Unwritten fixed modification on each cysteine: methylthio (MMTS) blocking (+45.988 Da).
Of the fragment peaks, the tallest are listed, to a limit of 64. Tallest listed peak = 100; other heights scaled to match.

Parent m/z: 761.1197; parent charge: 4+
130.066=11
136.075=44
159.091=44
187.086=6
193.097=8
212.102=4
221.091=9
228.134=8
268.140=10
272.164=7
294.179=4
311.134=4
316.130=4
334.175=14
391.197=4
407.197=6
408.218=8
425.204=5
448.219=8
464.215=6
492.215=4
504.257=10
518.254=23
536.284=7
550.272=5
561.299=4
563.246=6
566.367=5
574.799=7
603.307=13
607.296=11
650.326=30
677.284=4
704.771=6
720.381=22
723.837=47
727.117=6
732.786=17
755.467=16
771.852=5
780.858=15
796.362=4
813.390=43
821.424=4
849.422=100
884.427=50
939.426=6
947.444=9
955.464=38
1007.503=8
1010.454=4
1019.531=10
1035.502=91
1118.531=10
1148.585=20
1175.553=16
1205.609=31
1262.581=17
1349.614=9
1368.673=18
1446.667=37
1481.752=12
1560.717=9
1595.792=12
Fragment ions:
y2 +FK	294.179
y17²⁺	947.444
b2 +(-17.03)-QR	268.140
b5 +PGQ	550.272
b6 +G	607.296
b7 +L	720.381
b8 +E	849.422
b9 +W	1035.502
b9²⁺	518.254
b10 +I	1148.585
b10²⁺	574.799
b11 +G	1205.609
b11²⁺	603.307
a8	821.424
a9	1007.503
int. EW	316.130
immonium Y	136.075
immonium W	159.091
Call: (-17.03)-QRPGQGLEWIGRIAPGSGSTYYNEM(+15.99)FK 0.90
Modified residues: cyclisation to pyroglutamate on the N-terminus and oxidation on M25; Molecular formula: C136H201N37O41S; Theoretical neutral mass: 3040.4501 Da; Explained intensity: 43%; Backbone bonds with an ion: 9 of 26; Neutral mass: 3040.450 Da; Order taken from the database: Q1-R2, P3-Q5, R12-M25, F26-K27

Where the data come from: The protease used was trypsin. Spectra were acquired on LTQ Orbitrap Elite.